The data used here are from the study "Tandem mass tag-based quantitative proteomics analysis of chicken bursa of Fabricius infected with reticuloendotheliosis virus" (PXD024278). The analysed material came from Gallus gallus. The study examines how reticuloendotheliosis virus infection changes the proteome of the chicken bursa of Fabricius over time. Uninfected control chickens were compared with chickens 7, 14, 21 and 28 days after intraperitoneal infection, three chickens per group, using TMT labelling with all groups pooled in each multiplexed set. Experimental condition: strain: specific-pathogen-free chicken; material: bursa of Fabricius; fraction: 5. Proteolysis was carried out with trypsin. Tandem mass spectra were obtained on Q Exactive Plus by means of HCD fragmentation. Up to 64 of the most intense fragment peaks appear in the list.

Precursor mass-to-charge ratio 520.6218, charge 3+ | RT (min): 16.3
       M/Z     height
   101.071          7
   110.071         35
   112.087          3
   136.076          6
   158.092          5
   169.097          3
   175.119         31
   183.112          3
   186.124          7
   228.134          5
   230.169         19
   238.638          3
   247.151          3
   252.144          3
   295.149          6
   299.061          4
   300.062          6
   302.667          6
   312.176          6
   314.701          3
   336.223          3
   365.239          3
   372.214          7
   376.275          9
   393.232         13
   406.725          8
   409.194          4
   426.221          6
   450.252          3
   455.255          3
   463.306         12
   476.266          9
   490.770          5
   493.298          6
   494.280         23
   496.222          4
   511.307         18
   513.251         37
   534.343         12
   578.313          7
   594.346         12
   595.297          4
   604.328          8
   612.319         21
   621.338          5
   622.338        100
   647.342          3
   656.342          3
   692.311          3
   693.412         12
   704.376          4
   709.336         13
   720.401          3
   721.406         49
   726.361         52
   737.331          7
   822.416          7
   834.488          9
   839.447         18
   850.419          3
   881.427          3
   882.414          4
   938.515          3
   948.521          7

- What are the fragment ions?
  immonium Q (101.071), immonium H (110.071), immonium R-NH3 (112.087), immonium Y (136.076), y1-NH3 (158.092), y1 (175.119), int. QV (228.134), whole tag (230.169), y2-NH3 (295.149), y2 (312.176), a1 (365.239), b1 (393.232), y3-NH3 (409.194), y3 (426.221), b2-H2O (476.266), b2 (494.280), y4-NH3 (496.222), y4 (513.251), a3 (594.346), y5-NH3 (595.297), b3-H2O (604.328), y5 (612.319), b3 (622.338), a4 (693.412), b4-NH3 (704.376), y6-NH3 (709.336), b4 (721.406), y6 (726.361), y7-NH3 (822.416), b5 (834.488), y7 (839.447), y8 (938.515)

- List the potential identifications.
  - (tmt)-YTQVLNVSNHR - firm, 99%

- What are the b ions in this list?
  b1, b2, b3, b4 and b5.

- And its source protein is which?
  Proto-oncogene c-Rel (REL, P16236), residues 495 to 505.